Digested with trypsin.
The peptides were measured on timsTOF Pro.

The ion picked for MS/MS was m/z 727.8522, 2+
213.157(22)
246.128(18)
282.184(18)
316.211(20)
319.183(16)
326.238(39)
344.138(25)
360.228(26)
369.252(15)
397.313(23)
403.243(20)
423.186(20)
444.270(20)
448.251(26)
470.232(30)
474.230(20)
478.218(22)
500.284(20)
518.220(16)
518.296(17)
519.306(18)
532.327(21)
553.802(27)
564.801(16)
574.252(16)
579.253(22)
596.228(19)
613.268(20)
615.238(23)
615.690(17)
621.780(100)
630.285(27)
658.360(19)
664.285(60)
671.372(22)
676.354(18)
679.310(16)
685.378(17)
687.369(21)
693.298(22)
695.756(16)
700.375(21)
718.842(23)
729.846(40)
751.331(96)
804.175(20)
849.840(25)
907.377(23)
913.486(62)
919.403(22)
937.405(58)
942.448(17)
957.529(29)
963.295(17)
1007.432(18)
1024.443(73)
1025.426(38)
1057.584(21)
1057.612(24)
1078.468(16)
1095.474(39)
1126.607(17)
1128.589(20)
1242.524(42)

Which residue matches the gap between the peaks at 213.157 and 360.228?
The gap comes to 147.071. The residue that fits is phenylalanine (F), residue mass 147.068.

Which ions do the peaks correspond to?
b_2+ at 213.157; b_3+ at 360.228; y_4+ at 478.218; b_5-H2O+ at 500.284; y_5-NH3+ at 518.220; b_5+ at 518.296; y_11-NH3++ at 613.268; y_11++ at 621.780; y_6+ at 664.285; precursor-H2O++ at 718.842; y_7+ at 751.331; y_8-H2O+ at 919.403; y_8+ at 937.405; y_9+ at 1024.443; y_10+ at 1095.474; y_11+ at 1242.524

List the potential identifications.
* VLFASWSEGSSER (0.99)